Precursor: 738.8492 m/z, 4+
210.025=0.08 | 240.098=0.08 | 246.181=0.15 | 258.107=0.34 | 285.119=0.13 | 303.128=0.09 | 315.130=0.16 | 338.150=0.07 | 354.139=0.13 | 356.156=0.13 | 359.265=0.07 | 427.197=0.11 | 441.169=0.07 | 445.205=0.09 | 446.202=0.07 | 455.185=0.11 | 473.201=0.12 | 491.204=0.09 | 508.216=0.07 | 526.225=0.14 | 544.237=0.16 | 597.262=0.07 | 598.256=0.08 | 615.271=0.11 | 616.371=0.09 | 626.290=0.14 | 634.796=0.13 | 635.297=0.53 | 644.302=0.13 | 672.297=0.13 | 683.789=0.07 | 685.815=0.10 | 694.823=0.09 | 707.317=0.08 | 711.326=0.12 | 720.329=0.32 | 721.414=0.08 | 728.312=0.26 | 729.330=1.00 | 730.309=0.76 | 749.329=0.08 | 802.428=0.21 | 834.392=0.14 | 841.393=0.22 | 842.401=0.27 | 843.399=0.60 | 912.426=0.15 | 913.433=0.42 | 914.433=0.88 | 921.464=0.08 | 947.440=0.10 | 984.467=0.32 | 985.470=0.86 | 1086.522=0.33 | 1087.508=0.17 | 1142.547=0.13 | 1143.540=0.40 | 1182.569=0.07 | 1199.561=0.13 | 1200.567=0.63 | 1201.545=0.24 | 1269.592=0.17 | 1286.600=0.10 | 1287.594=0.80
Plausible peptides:
  ESHSPEGSTATYHLLGPQEEGEGVVDVK | good
Mods: none
Precursor neutral mass: 2951.368 Da
Order not shown by the fragments: E1-H3, P5-L14, L15-G16, P17-E20, G21-E22, G23-D26, V27-K28
Peak assignments:
210.025=0.08 [?] | 240.098=0.08 [?] | 246.181=0.15 [y2] | 258.107=0.34 [?] | 285.119=0.13 [?] | 303.128=0.09 [?] | 315.130=0.16 [?] | 338.150=0.07 [?] | 354.139=0.13 [b3] | 356.156=0.13 [?] | 359.265=0.07 [?] | 427.197=0.11 [?] | 441.169=0.07 [b4] | 445.205=0.09 [?] | 446.202=0.07 [?] | 455.185=0.11 [?] | 473.201=0.12 [?] | 491.204=0.09 [?] | 508.216=0.07 [?] | 526.225=0.14 [?] | 544.237=0.16 [?] | 597.262=0.07 [?] | 598.256=0.08 [?] | 615.271=0.11 [?] | 616.371=0.09 [y6] | 626.290=0.14 [?] | 634.796=0.13 [y12-NH3^2] | 635.297=0.53 [?] | 644.302=0.13 [?] | 672.297=0.13 [?] | 683.789=0.07 [b13-H2O^2] | 685.815=0.10 [?] | 694.823=0.09 [?] | 707.317=0.08 [?] | 711.326=0.12 [?] | 720.329=0.32 [?] | 721.414=0.08 [?] | 728.312=0.26 [?] | 729.330=1.00 [?] | 730.309=0.76 [?] | 749.329=0.08 [b14^2] | 802.428=0.21 [y8] | 834.392=0.14 [b16^2] | 841.393=0.22 [?] | 842.401=0.27 [?] | 843.399=0.60 [?] | 912.426=0.15 [?] | 913.433=0.42 [?] | 914.433=0.88 [y9-NH3] | 921.464=0.08 [?] | 947.440=0.10 [?] | 984.467=0.32 [?] | 985.470=0.86 [?] | 1086.522=0.33 [?] | 1087.508=0.17 [?] | 1142.547=0.13 [?] | 1143.540=0.40 [?] | 1182.569=0.07 [?] | 1199.561=0.13 [y23-NH3^2] | 1200.567=0.63 [?] | 1201.545=0.24 [?] | 1269.592=0.17 [?] | 1286.600=0.10 [?] | 1287.594=0.80 [b25-H2O^2]

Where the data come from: The sample comes from Cricetulus griseus. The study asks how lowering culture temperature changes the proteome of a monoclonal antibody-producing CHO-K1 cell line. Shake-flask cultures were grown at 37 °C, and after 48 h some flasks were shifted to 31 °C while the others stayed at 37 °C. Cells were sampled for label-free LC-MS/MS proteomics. Conditions of this sample: strain: CHO-K1 (monoclonal antibody producing); material: cells; medium: SFM-II; treatment: temperature shift to 31 °C. The protease here was trypsin. The fragmentation method was HCD, and the measurements were made on Orbitrap Eclipse.